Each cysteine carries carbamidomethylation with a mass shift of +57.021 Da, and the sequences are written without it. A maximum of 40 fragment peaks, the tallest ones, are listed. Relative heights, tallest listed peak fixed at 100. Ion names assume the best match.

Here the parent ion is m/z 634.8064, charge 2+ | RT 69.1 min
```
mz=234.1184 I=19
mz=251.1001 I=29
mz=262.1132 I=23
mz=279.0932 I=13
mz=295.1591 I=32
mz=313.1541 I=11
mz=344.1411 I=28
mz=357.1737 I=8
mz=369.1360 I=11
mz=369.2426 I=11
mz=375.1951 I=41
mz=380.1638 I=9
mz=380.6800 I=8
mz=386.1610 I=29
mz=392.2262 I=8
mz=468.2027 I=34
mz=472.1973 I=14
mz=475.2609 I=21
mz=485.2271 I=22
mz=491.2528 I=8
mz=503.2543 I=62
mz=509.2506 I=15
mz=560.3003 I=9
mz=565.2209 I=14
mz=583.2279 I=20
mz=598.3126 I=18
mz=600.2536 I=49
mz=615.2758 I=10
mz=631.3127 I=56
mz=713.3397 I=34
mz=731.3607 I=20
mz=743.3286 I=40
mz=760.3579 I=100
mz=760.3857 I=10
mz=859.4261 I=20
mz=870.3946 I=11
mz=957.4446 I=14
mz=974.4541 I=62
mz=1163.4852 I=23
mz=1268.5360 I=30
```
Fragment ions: 295.1591: y2 +YI; 509.2506: y4 +VD; 262.1132: b2 +NF; 375.1951: b3 +I; 503.2543: b4 +Q; 631.3127: b5 +Q; 760.3579: b6 +E; 859.4261: b7 +V; 974.4541: b8 +D; 491.2528: y4-H2O; 743.3286: b6-NH3; 957.4446: b8-NH3; 234.1184: a2; 475.2609: a4; 344.1411: internal-EVD; 357.1737: internal-QEV; 386.1610: internal-QQE; 472.1973: internal-QEVD
ID: NFIQQEVDYI 99%
Intensity explained: 60% | Termini: one end was not made by the enzyme | Stretches of unproven order: N1-F2, Y9-I10

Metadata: Digestion: trypsin.